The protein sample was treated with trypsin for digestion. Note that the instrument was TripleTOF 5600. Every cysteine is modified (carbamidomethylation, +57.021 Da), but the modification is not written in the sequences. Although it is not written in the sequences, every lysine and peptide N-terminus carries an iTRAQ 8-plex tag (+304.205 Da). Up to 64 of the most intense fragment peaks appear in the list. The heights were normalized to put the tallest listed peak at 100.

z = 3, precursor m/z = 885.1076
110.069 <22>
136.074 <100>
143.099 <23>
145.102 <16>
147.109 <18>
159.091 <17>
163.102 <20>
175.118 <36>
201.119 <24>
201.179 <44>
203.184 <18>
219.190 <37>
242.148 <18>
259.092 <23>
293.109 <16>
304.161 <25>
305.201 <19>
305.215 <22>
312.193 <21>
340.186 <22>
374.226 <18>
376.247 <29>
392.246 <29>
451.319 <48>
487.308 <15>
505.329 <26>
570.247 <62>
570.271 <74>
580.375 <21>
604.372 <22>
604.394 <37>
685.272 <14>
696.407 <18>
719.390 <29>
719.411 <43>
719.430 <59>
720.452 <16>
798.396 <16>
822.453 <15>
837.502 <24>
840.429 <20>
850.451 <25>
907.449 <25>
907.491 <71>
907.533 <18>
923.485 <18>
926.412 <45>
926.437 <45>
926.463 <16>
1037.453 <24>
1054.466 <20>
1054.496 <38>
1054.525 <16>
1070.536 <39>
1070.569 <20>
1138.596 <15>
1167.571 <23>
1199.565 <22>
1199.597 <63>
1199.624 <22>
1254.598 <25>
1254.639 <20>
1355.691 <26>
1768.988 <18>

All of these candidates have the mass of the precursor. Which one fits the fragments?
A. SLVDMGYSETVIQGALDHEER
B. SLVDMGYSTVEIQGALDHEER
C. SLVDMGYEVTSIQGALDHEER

SLVDMGYEVTSIQGALDHEER (C). Matching b and y ions: 13 for A, 13 for B and 15 for C.

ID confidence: almost certain
Fragment matches: imm(H) = 110.069; imm(Y) = 136.074; y1 = 175.118; internal IQ = 242.148; internal EE = 259.092; y2 = 304.161; whole tag = 305.215; b1 = 392.246; b2 = 505.329; y4 = 570.271; b3 = 604.394; b4 = 719.430; b5 = 850.451; b6 = 907.491; y8 = 926.437; y9-NH3 = 1037.453; y9 = 1054.496; b7 = 1070.536; y10 = 1167.571; b8 = 1199.597; y11 = 1254.598